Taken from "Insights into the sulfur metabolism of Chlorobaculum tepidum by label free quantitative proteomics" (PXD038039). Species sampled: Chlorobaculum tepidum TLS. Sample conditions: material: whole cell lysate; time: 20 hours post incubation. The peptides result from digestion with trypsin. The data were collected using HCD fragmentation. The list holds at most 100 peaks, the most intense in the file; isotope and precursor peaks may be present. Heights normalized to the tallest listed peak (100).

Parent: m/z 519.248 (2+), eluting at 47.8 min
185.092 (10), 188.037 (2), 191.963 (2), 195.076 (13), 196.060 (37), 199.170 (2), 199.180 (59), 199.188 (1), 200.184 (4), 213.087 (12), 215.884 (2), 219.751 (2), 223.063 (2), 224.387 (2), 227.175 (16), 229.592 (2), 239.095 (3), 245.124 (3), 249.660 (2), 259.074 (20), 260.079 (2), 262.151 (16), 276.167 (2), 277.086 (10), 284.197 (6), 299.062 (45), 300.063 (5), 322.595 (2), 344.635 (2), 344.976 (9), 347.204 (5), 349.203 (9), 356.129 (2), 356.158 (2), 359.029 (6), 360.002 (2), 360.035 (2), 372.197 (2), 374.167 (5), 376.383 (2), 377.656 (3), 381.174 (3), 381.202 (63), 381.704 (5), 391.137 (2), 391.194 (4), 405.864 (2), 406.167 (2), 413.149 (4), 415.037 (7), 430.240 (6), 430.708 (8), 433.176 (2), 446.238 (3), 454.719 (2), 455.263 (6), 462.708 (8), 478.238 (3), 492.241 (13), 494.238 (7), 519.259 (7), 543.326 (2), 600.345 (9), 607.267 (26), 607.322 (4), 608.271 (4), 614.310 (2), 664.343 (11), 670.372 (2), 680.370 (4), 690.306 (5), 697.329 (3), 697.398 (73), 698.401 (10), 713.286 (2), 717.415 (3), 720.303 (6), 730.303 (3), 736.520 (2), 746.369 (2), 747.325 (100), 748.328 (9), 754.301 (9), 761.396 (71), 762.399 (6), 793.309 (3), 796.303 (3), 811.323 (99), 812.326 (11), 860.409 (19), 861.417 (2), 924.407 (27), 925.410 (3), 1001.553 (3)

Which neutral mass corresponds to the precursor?
1036.481 Da, the result of (m/z minus 1.00728) times 2.

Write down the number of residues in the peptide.
9 residues.

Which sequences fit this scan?
  ILGM(ox)DTESR (99%)

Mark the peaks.
y2 262.151
y3 391.194
y4 492.241
y5 607.267
y6 754.301
y6 2+ 377.656
y7 811.323
y7 2+ 406.167
y8 924.407
y8 2+ 462.708
b2 227.175
b3 284.197
y2-NH3 245.124
y3-NH3 374.167
y6-CH4SO 690.306
y7-CH4SO 747.325
y7-H2O 793.309
y8-CH4SO 860.409
y8-CH4SO 2+ 430.708
a2 199.180
int(LGM(ox)D) 433.176
a2 isotope 200.184
y5 isotope 608.271
y7-CH4SO isotope 748.328
y7 isotope 812.326
y8-CH4SO isotope 861.417
y8 isotope 925.410
Further peaks fit a co-eluting peptide: EM(ox)PGLM(ox)ATR, charge 2, m/z 519.24; its peaks: y2 276.167, b2 277.086, y3 347.204, y4 494.238, y5 607.322, y6 664.343, y7 761.396